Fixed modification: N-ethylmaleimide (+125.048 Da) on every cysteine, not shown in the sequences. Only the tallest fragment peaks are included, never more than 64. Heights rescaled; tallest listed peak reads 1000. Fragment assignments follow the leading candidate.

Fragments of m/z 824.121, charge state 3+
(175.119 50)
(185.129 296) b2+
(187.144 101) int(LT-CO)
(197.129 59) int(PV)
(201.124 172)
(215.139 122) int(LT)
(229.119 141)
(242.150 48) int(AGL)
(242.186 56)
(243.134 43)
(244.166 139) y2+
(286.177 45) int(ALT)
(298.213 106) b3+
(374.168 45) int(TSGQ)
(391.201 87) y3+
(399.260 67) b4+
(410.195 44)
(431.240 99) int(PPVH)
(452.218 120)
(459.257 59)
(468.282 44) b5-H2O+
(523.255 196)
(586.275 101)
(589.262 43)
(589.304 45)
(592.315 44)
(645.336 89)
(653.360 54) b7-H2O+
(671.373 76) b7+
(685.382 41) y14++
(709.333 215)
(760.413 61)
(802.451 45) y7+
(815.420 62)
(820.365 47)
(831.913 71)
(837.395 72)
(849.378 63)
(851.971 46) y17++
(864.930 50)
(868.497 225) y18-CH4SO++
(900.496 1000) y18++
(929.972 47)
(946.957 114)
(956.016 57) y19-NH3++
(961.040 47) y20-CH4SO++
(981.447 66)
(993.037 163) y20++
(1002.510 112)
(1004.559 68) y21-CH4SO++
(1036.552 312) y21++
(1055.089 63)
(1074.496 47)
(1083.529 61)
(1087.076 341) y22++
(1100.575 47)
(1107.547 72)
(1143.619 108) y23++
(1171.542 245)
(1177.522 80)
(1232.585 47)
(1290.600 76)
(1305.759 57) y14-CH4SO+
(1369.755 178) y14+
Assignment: LALTSGQPPVHPASAGLANALIM(+15.99)PK (prob. 0.90)
Modified residues: oxidation on M23 | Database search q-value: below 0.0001 | Organism: Drosophila melanogaster | Stretches of unproven order: L1-A2, G6-Q7, P9-H11, P12-A18, N19-I22, P24-K25

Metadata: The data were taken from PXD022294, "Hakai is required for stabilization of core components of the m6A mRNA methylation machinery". Species sampled: Drosophila melanogaster. Sample conditions: strain: S2R+; material: cells; genotype: control knockdown (lacZ dsRNA). enzyme=trypsin. Instrument: Q Exactive Plus, HCD.